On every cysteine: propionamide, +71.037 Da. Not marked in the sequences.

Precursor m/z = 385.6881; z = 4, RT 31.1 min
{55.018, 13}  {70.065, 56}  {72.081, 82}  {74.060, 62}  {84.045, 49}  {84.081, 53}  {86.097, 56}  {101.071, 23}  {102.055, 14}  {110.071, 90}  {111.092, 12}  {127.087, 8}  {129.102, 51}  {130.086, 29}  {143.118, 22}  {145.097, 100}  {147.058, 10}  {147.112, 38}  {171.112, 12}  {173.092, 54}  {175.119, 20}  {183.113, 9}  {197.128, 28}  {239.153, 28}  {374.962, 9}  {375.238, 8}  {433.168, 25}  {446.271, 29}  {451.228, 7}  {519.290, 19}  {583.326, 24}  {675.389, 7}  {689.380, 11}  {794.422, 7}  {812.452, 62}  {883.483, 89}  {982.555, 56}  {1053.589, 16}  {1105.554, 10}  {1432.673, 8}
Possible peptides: {"ELCHTQSSHASLR": "90%"}
Mods: only the fixed ones
Formula: C62H102N22O22S
Monoisotopic mass: 1538.7260 Da
Error: -1.7 ppm
Matched intensity: 30%
Bond coverage: 4 of 12
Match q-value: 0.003
Source protein: Ribosome-binding protein 1 (RRBP1, Q9P2E9)
Location: 890-902
Species: Homo sapiens
Neutral mass: 1538.723 Da
Matched peaks: 110.07 (Imm-H) | 74.06 (Imm-T) | 86.10 (Imm-L/I) | 84.05 (Imm-E-H2O) | 446.27 (y4) | 583.33 (y5) | 101.07 (Imm-Q) | 175.12 (y1) | 102.06 (a1) | 1105.55 (y10-H2O) | 375.24 (y3)

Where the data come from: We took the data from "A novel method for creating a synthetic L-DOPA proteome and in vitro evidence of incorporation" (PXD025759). Origin (species): Homo sapiens. Recorded for this sample: strain: SH-SY5Y; material: cell lysate tryptic digest (pooled, untreated cells); treatment: none (unconverted control digest); dose: none. Peptides were generated by digestion with trypsin. The mass spectrometer was Q Exactive.